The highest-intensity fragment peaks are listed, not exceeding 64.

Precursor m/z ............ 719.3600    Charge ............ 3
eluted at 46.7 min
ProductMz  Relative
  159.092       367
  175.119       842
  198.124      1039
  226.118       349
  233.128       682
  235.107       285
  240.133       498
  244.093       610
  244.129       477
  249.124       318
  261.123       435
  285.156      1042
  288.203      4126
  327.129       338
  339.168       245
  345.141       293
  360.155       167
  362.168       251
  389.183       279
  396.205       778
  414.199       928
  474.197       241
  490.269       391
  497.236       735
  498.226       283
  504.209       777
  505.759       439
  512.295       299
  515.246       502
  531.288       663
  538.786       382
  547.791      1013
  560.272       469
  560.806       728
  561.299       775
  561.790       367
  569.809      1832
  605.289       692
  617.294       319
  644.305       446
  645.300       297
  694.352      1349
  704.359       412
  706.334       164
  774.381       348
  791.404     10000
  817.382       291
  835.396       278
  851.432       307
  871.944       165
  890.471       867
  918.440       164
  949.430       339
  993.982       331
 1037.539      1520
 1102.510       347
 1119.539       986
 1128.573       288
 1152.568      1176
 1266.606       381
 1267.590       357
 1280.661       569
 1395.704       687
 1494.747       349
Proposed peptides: {"(+57.02)-INETFVDKDFVPYQDIR": "75%", "something unlisted": "25%"}
Observed mass: 2155.058 Da
Fragment assignments: y6 at 791.404, y2 at 288.203, y8 at 1037.539, y5 at 694.352, y9 at 1152.568, b2 at 285.156, b9 at 1119.539, b3 at 414.199, y7 at 890.471, y1 at 175.119, y6++ at 396.205, int. PYQD at 504.209, b4-H2O at 497.236, y11 at 1395.704, int. PY-CO at 233.128, y4 at 531.288, int. NE at 244.093, y10 at 1280.661, b4 at 515.246, int. DK at 244.129, b9++ at 560.272, b5-H2O at 644.305, int. PY at 261.123, int. FVDK at 490.269, b10 at 1266.606, y12 at 1494.747, y6-NH3 at 774.381, b9-NH3 at 1102.510, int. NET-H2O at 327.129, int. PYQDI at 617.294, int. TF at 249.124, int. NET at 345.141, b4-NH3 at 498.226, int. PYQ at 389.183, int. FVD at 362.168, y5-NH3++ at 339.168, y14++ at 871.944

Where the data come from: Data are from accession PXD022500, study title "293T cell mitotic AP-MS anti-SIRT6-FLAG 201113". Sampled organism(s): Homo sapiens. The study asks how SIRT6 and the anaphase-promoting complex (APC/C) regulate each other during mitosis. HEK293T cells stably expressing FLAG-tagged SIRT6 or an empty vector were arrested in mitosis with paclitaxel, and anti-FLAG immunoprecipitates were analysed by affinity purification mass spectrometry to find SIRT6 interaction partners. Recorded for this sample: strain: HEK293T; material: cells; treatment: paclitaxel (mitotic arrest); time: mitosis; medium: DMEM with 10% fetal bovine serum; extract: anti-FLAG immunoprecipitation, in-gel digest. enzyme=trypsin. Acquisition: HCD on Q Exactive HF.